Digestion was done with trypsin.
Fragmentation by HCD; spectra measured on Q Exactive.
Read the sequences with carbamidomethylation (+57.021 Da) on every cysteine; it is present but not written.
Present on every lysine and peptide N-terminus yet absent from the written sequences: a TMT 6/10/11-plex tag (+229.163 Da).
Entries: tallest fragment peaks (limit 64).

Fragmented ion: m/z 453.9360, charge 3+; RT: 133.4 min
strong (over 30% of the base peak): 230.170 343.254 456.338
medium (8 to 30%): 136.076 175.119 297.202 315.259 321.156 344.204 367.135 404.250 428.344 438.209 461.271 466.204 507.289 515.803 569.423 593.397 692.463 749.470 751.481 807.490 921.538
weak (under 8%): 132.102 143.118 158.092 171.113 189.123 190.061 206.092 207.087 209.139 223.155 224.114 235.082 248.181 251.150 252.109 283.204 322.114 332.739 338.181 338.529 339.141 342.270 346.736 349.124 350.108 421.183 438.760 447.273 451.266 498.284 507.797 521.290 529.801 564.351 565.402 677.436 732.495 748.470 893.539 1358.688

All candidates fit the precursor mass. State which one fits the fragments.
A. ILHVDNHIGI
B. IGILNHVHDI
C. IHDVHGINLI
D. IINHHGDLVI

Selected: A, ILHVDNHIGI. Count the b and y ions that match: 13 for A, 2 for B, 2 for C and 4 for D.

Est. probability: 0.99
Peak assignments:
y1 132.102
y2-18 171.113
y2 189.123
internal LH-28 223.155
internal NH-28 224.114
intact tag 230.170
internal LH 251.150
internal NH 252.109
b3^2 297.202
a1 315.259
b1 343.254
b4^2 346.736
internal DNH 367.135
b5^2 404.250
a2 428.344
b2 456.338
b6^2 461.271
internal HVDN 466.204
b7-17^2 521.290
b7^2 529.801
a3 565.402
b3 593.397
b4 692.463
b5 807.490
a6 893.539
b6 921.538